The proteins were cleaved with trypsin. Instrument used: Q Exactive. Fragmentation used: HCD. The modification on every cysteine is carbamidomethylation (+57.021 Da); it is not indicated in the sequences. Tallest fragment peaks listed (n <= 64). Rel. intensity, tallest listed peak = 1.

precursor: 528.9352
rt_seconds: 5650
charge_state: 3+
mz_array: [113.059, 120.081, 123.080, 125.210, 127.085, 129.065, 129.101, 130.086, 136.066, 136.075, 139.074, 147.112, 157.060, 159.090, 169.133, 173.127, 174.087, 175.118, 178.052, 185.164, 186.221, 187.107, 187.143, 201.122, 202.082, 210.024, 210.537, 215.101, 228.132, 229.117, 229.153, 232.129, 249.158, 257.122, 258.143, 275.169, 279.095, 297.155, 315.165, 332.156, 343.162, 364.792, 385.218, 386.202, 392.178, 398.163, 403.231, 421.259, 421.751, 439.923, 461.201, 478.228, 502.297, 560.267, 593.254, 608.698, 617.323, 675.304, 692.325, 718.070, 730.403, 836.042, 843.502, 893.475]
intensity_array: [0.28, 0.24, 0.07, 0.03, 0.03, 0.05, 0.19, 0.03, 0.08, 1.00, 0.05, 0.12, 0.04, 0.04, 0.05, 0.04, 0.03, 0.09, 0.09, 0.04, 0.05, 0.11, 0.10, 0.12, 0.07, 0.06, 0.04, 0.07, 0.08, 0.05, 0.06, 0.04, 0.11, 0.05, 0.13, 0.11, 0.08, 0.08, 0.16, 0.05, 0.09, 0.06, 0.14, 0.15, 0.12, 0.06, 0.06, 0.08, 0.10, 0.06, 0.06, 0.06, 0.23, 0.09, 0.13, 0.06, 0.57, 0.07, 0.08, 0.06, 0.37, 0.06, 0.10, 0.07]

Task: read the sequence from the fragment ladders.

The neutral mass of the precursor (m/z 528.9352, 3+) is 1583.784 Da.

y ladder, starting at 19.018 for water plus a proton, read from the C-terminus:
y1 147.112: +128.094 = K
y2 275.169: +128.057 = Q
y3 403.231: +128.062 = Q
y4 502.297: +99.066 = V
y5 617.323: +115.026 = D
y6 730.403: +113.080 = L/I
y7 893.475: +163.072 = Y
From the last y ion to the whole peptide (MH+): 691.32 = residues not identified by this step

b series, read from the N-terminus, starting from a proton (1.007):
b2 202.082: +201.075 = tentatively N + S, order unknown
b3 315.165: +113.083 = L/I
b4 478.228: +163.063 = Y
b5 593.254: +115.026 = D
b6 692.325: +99.071 = V

That gives <gap 201.075>LYDVYLDVQQK; these steps do not settle the rest. Read L as L or I.

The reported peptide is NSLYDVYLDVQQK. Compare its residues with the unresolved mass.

201.075: NS, 201.075 by calculation
The whole peptide comes to 1583.783 Da, against 1583.784 measured.

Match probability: 99%
Annotated peaks: 129.101 -> y1-H2O; 130.086 -> y1-NH3; 136.075 -> imm Y; 147.112 -> y1; 173.127 -> internal SL-CO; 174.087 -> a2; 187.107 -> internal DV-CO; 201.122 -> internal SL; 202.082 -> b2; 215.101 -> internal DV; 228.132 -> internal VQ; 229.117 -> internal LD; 257.122 -> internal QQ; 258.143 -> y2-NH3; 275.169 -> y2; 279.095 -> internal YD; 297.155 -> b3-H2O; 315.165 -> b3; 343.162 -> internal DVQ; 385.218 -> y3-H2O; 386.202 -> y3-NH3; 392.178 -> internal LYD; 403.231 -> y3; 461.201 -> b4-NH3; 478.228 -> b4; 502.297 -> y4; 593.254 -> b5; 617.323 -> y5; 675.304 -> b6-NH3; 692.325 -> b6; 730.403 -> y6; 893.475 -> y7